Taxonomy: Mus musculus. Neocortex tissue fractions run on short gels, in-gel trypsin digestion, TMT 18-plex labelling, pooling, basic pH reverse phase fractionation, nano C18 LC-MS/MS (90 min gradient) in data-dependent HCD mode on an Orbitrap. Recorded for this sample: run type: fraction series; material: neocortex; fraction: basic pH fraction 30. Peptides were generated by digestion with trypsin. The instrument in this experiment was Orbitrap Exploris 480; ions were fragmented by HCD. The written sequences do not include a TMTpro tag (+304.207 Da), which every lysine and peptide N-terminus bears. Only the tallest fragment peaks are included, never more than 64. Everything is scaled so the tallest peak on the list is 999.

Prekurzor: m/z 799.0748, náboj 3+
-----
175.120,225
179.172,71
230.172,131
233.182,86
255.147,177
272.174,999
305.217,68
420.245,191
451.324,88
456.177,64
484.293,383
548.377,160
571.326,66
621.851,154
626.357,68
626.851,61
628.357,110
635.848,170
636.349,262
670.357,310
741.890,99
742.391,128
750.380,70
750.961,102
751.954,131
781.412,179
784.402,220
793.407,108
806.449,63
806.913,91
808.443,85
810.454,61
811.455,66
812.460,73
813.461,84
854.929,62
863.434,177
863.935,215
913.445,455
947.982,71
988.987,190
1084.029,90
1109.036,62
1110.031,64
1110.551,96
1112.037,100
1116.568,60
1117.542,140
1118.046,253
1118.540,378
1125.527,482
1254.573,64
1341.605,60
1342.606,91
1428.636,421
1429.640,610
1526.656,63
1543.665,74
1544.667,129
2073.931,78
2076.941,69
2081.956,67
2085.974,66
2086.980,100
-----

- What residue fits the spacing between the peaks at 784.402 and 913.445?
  With a residue mass of 129.043, glutamate (E) matches the gap of 129.043.

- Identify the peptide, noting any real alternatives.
  #1 DKDSSEPDENPATEPR (99%)

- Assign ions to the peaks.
  175.120 (y1), 255.147 (y2-17), 272.174 (y2), 305.217 (cleaved tag), 420.245 (b1), 456.177 (int PDEN), 484.293 (b3(2+)), 571.326 (b5(2+)), 635.848 (b6(2+)), 636.349 (b6(2+) iso1), 670.357 (y6), 741.890 (b8(2+)), 742.391 (b8(2+) iso1), 784.402 (y7), 863.434 (b10(2+)), 863.935 (b10(2+) iso1), 913.445 (y8), 1125.527 (y10), 1254.573 (y11), 1341.605 (y12), 1342.606 (y12 iso1), 1428.636 (y13), 1429.640 (y13 iso1), 1543.665 (y14), 1544.667 (y14 iso1)

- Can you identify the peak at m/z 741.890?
  It is b8(2+) at m/z 741.890: the first 8 residues (DKDSSEPD), charge 2+.